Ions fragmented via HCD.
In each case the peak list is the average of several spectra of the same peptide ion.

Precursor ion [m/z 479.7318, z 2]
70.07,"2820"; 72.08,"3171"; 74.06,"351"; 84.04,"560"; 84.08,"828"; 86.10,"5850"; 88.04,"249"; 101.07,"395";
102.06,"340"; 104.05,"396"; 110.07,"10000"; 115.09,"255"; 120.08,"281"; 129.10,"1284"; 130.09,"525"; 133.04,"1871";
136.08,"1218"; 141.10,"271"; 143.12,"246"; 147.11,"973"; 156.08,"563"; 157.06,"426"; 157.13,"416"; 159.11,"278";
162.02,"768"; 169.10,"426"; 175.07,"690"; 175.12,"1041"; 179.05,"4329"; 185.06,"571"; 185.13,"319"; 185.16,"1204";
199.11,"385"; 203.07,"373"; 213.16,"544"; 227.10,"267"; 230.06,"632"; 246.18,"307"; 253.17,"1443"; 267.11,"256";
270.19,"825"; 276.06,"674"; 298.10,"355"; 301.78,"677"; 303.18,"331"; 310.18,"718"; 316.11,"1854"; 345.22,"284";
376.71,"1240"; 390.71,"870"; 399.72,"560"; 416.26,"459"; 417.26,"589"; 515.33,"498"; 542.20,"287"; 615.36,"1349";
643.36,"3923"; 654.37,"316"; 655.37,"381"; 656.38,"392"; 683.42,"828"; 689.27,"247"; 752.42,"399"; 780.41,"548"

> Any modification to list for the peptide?
Yes. Modification list: carbamidomethylation on C7.

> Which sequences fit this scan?
IRFPEHC[Carbamidomethyl]
Confidence in the match: 0.98
Next best: -

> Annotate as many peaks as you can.
mz,ion
70.07,P immonium
84.04,E-H2O immonium
86.10,L/I immonium
102.06,E immonium
110.07,H immonium
120.08,F immonium
133.04,C(cam) immonium
179.05,y1
199.11,int(PE-CO)
227.10,int(PE)
253.17,b2-NH3
267.11,int(EH)
270.19,b2
298.10,y2-H2O
316.11,y2
390.71,b6^2
417.26,b3
542.20,y4
615.36,a5
643.36,b5
689.27,y5
752.42,a6
780.41,b6

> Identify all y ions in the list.
y1, y2, y4 and y5.

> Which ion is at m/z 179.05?
You are looking at y1 at m/z 179.05, which corresponds to the last residue (C), charge 1+.